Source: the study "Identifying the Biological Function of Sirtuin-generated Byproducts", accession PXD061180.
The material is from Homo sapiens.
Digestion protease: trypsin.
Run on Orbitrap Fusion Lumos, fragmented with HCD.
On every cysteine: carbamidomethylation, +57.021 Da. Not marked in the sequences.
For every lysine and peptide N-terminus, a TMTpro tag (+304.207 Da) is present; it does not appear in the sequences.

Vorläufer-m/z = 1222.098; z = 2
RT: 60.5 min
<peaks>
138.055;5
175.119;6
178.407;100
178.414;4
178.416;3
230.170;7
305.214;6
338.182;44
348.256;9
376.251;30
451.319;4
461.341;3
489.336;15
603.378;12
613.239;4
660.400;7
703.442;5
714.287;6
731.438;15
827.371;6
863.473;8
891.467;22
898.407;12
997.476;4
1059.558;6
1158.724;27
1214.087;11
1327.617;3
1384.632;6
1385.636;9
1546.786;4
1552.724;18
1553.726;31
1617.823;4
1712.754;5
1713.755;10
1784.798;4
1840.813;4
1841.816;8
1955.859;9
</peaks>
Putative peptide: AINGACPAGGCLVALTCDYR
P(correct): 99%
Theoretical neutral mass: 2442.1779 Da
Backbone bonds with an ion: 15 of 19
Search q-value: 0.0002
Order not fixed by the main ion series: P7-A8, G10-L12, C17-D18
Ions assigned:
<peaks>
138.055;5 unassigned
175.119;6 y1
178.407;100 unassigned
178.414;4 unassigned
178.416;3 unassigned
230.170;7 unassigned
305.214;6 tag ion
338.182;44 y2
348.256;9 a1
376.251;30 b1
451.319;4 unassigned
461.341;3 a2
489.336;15 b2
603.378;12 b3
613.239;4 y4
660.400;7 b4
703.442;5 a5
714.287;6 y5
731.438;15 b5
827.371;6 y6
863.473;8 a6
891.467;22 b6
898.407;12 y7
997.476;4 y8
1059.558;6 b8
1158.724;27 unassigned
1214.087;11 unassigned
1327.617;3 y11
1384.632;6 y12
1385.636;9 y12 isotope
1546.786;4 unassigned
1552.724;18 y14
1553.726;31 y14 isotope
1617.823;4 unassigned
1712.754;5 y15
1713.755;10 y15 isotope
1784.798;4 unassigned
1840.813;4 y17
1841.816;8 unassigned
1955.859;9 unassigned
</peaks>